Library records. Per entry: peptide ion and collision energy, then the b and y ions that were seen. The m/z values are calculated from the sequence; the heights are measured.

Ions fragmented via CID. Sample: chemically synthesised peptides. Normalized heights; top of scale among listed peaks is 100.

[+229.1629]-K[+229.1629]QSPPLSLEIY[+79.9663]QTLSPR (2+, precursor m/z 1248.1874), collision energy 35
359.204	7	y3
472.288	6	y4
573.336	11	y5
587.428	54	b1
650.321	3	y10^2
655.416	4	b8^2
693.837	2	y11^2
701.394	18	y6
715.487	60	b2
719.937	3	b9^2
750.379	2	y12^2
776.479	6	b10^2
798.905	2	y13^2
802.519	100	b3
847.432	1	y14^2
890.948	11	y15^2
897.994	13	b11^2
899.571	22	b4
944.424	25	y7
954.977	12	y16^2
962.023	10	b12^2
996.624	5	b5
1012.547	3	b13^2
1057.508	34	y8
1069.089	9	b14^2
1109.708	37	b6
1112.605	18	b15^2
1161.132	23	b16^2
1186.550	45	y9
1196.740	30	b7
1299.634	12	y10
1309.824	21	b8
1386.667	40	y11
1438.867	24	b9
1499.750	24	y12
1551.951	19	b10
1596.803	48	y13
1693.856	96	y14
1780.888	23	y15
1794.981	5	b11
1908.947	5	y16
1923.039	5	b12

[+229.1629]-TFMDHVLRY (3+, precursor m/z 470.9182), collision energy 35
182.081	2	y1
331.218	2	b1
338.182	7	y2
344.200	72	y5^2
401.714	9	y6^2
431.210	93	b5^2
451.266	100	y3
478.286	11	b2
480.744	11	b6^2
537.286	4	b7^2
540.768	2	y8^2
550.335	78	y4
609.327	11	b3
615.337	4	b8^2
687.394	9	y5
724.354	81	b4
802.421	6	y6
861.413	4	b5

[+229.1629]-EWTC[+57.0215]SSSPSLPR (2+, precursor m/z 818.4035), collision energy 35
272.172	14	y2
359.213	62	b1
385.256	6	y3
472.288	7	y4
545.292	44	b2
546.261	7	y10^2
569.341	51	y5
639.301	2	y11^2
646.340	29	b3
656.373	25	y6
743.405	25	y7
806.370	13	b4
830.437	28	y8
893.402	21	b5
980.435	27	b6
990.467	48	y9
1067.467	58	b7
1091.515	84	y10
1164.519	3	b8
1251.551	27	b9
1277.594	100	y11
1364.635	46	b10
1461.688	10	b11

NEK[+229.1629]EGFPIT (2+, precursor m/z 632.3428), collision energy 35
330.202	52	y3
467.745	5	b6^2
477.271	5	y4
510.800	2	y7^2
516.272	11	b7^2
534.292	4	y5
572.814	45	b8^2
575.321	5	y8^2
601.351	20	b3
663.335	2	y6
730.393	6	b4
787.415	4	b5
934.483	100	b6
1020.593	2	y7

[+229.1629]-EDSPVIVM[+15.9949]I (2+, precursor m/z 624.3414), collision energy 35
279.137	49	y2
378.206	47	y3
474.240	4	b2
491.290	24	y4
561.272	5	b3
687.411	5	y6
757.393	42	b5
870.477	93	b6
969.545	100	b7
1116.581	4	b8

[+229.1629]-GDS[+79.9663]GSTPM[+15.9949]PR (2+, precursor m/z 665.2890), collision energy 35
272.172	28	y2
287.192	7	b1
309.157	1	y5^2
352.673	2	y6^2
381.184	2	y7^2
402.219	81	b2
419.207	7	y3
464.683	3	y8^2
516.260	88	y4
522.197	3	y9^2
569.217	30	b3
626.238	100	b4
704.340	8	y6
713.270	20	b5
761.361	86	y7
814.318	8	b6
911.371	7	b7
928.359	41	y8
1058.406	34	b8
1155.459	3	b9

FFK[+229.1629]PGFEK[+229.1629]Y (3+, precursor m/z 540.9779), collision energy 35
295.144	8	b2
326.705	14	b3^2
375.231	5	b4^2
403.742	11	b5^2
408.229	2	y4^2
436.739	9	y5^2
477.276	55	b6^2
485.266	100	y6^2
652.402	77	b3
663.895	39	y7^2
668.382	21	y3
737.429	3	y8^2
815.450	6	y4
872.472	5	y5
969.524	8	y6

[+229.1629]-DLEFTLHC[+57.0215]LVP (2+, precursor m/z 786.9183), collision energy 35
543.295	3	b7^2
623.310	10	b8^2
679.852	23	b9^2
729.387	100	b10^2
948.524	2	b6
1085.583	1	b7

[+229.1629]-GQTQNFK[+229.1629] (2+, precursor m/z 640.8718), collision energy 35
287.192	34	b1
376.276	99	y1
383.226	1	y4^2
415.250	55	b2
433.750	14	y5^2
497.780	5	y6^2
516.298	37	b3
523.344	63	y2
637.387	5	y3
644.357	9	b4
758.399	65	b5
765.446	50	y4
866.493	100	y5
905.468	56	b6
994.552	20	y6

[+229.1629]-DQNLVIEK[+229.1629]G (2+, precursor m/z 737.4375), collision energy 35
345.197	33	b1
433.297	45	y2
473.256	14	b2
562.340	38	y3
587.299	34	b3
675.424	58	y4
700.383	100	b4
774.492	41	y5
799.451	59	b5
887.576	18	y6
912.535	32	b6
1001.619	15	y7
1041.578	34	b7
1129.678	20	y8

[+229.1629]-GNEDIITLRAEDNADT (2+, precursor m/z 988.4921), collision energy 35
401.235	1	b2
530.277	4	b3
609.802	2	y11^2
621.356	5	b9^2
645.304	34	b4
656.875	3	b10^2
721.396	13	b11^2
723.857	1	y13^2
735.279	2	y7
758.388	9	b5
778.910	100	b12^2
788.378	1	y14^2
835.931	10	b13^2
845.400	1	y15^2
871.472	25	b6
891.380	5	y8
928.963	93	b15^2
972.520	4	b7
1004.464	2	y9
1085.604	3	b8
1105.512	6	y10
1218.596	5	y11
1241.705	2	b9
1331.680	17	y12
1446.707	3	y13

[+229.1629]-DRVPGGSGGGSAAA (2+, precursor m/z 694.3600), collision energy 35
345.197	9	b1
449.751	2	b7^2
478.262	2	b8^2
501.298	10	b2
506.772	4	b9^2
522.265	1	y13^2
535.283	8	b10^2
578.799	45	b11^2
600.367	42	b3
614.318	100	b12^2
634.279	3	y9
649.836	69	b13^2
754.441	2	b5
788.353	13	y11
887.422	3	y12
898.494	2	b7
955.516	2	b8
1012.537	2	b9
1043.523	15	y13
1069.559	2	b10
1156.591	3	b11
1227.628	2	b12